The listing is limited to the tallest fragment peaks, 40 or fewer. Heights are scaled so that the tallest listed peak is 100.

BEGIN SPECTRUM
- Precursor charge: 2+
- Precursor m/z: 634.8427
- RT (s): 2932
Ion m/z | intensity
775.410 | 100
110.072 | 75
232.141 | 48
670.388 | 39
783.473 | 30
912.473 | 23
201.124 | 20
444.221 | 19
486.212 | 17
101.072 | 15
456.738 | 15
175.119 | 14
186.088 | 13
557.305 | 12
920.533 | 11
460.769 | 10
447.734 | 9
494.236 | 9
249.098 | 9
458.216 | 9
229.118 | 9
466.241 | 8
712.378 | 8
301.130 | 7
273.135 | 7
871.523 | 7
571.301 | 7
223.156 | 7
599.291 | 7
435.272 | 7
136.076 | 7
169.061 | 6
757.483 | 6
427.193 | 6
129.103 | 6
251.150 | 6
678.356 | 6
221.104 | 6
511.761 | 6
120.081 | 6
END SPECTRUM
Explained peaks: 101.072 -> Q immonium, 110.072 -> H immonium, 136.076 -> Y immonium, 169.061 -> b2-NH3, 175.119 -> y1, 186.088 -> b2, 223.156 -> internal HI-CO, 232.141 -> y2, 251.150 -> internal HI, 273.135 -> internal YH-CO, 301.130 -> internal YH, 427.193 -> y4-NH3, 444.221 -> y4, 458.216 -> a4, 460.769 -> y8 2+, 486.212 -> b4, 557.305 -> y5, 571.301 -> a5, 599.291 -> b5, 670.388 -> y6, 712.378 -> b6, 783.473 -> y7, 920.533 -> y8
Best hit: GQYHILLPDGR, probability 99%
PTMs: none | Theoretical neutral mass: 1267.6673 Da | Matched intensity: 60% | Bonds covered: 8 of 10 | Observed mass: 1267.671 Da

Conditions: The sample material stems from Drosophila melanogaster. Recorded for this sample: material: flight muscle. Proteins were cut into peptides with trypsin. These are HCD spectra acquired on Q Exactive HF.